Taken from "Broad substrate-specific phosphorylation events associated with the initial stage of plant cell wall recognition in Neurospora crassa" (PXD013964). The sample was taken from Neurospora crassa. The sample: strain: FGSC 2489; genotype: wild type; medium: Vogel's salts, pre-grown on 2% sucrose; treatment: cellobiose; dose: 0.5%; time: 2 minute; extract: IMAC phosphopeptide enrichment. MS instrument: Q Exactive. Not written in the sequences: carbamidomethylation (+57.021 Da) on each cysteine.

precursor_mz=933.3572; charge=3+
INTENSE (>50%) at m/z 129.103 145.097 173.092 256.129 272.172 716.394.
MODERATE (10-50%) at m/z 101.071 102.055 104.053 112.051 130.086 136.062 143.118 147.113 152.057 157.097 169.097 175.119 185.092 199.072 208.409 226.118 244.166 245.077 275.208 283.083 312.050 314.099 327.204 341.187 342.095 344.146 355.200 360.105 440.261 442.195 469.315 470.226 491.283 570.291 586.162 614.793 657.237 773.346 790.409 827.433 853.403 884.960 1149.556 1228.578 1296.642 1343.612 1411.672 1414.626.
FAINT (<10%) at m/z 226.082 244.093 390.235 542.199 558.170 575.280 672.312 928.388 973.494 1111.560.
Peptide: TAVS[Phospho]EDEDVEMADAS[Phospho]DEQPQTDKK (confident, 98%)
Modifications: phosphorylation on S4 and phosphorylation on S15; Error: -2.3 ppm; Observed mass: 2797.050 Da
Fragment assignments: 173.092: b2, 716.394: y6, 145.097: a2, 129.103: y1-H2O, 275.208: y2, 147.113: y1, 104.053: imm(M), 102.055: imm(E), 101.071: imm(Q), 244.166: a3, 442.195: internal PQTD, 360.105: internal DED, 491.283: y4, 470.226: b5-H3PO4, 570.291: internal PQTDK, 1228.578: y11-H3PO4, 1343.612: y12-H3PO4, 827.433: y7-NH3, 342.095: internal DED-H2O, 773.346: y14-H3PO4++, 614.793: y11-H3PO4++, 344.146: internal EDV, 130.086: y1-NH3, 973.494: y8, 390.235: y3, 672.312: y12-H3PO4++, 928.388: b9-H3PO4